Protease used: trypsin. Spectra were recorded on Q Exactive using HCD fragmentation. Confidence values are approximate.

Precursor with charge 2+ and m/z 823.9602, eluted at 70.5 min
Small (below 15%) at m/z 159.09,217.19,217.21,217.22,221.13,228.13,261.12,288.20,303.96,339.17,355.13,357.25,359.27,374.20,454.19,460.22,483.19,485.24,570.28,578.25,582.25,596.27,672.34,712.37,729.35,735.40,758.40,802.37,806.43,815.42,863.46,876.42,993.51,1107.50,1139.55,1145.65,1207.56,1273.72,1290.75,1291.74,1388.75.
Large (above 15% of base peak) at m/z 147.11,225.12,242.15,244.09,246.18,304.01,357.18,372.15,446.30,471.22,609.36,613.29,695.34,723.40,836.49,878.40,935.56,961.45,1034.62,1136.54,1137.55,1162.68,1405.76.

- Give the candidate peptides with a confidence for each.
  LQDQQVVINYSIVK - firm, 99%

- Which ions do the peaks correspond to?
  y1 at 147.11, b2-NH3 at 225.12, QV internal at 228.13, b2 at 242.15, QD internal at 244.09, y2 at 246.18, b3-H2O at 339.17, b3 at 357.18, y3 at 359.27, QDQ internal at 372.15, y4 at 446.30, DQQV internal at 471.22, b4 at 485.24, b5-NH3 at 596.27, y5 at 609.36, b5 at 613.29, b6-NH3 at 695.34, b6 at 712.37, y6 at 723.40, y7 at 836.49, y8 at 935.56, y9 at 1034.62, y10-NH3 at 1145.65, y10 at 1162.68, y11-NH3 at 1273.72, y11 at 1290.75, y12-NH3 at 1388.75, y12 at 1405.76